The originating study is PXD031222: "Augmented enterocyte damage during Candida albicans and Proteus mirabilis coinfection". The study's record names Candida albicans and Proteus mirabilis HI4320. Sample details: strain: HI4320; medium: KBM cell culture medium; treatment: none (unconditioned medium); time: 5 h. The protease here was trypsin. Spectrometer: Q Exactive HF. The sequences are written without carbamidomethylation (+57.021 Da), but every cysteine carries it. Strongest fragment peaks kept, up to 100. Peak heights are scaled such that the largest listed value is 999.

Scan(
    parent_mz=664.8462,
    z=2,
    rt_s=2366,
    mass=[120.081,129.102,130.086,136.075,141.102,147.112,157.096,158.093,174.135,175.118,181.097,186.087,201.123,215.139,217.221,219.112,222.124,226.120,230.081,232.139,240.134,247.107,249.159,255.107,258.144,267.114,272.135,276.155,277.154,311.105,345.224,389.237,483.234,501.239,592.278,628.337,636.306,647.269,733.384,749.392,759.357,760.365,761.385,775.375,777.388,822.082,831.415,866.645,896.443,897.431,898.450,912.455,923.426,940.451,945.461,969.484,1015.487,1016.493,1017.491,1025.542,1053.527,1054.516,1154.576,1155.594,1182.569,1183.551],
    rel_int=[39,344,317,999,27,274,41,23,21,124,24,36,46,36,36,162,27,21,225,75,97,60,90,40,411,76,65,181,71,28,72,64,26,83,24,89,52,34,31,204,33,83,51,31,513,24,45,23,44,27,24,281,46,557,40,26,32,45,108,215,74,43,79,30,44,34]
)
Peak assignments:
129.102  y1-18
130.086  y1-17
136.075  imm(Y)
147.112  y1
249.159  int. YL-28
255.107  b2-17
258.144  y2-18
272.135  b2
276.155  y2
277.154  int. YL
389.237  y3
483.234  b4-18
501.239  b4
647.269  b5-17
749.392  a6
760.365  b6-17
777.388  b6
912.455  a7
923.426  b7-17
940.451  b7
1025.542  a8
1053.527  b8
1154.576  y9-18
1182.569  b9
Candidate: RDQTYLYIEK, probability 99%
PTMs: none
Molecular formula: C60H93N15O19
Theoretical neutral mass: 1327.6772 Da
Mass error: +0.5 ppm
Matched intensity: 70%
Source protein: YcgL domain-containing protein PMI1171 (PMI1171, B4EVV8)
Position in protein: 13-22
Taxon: Proteus mirabilis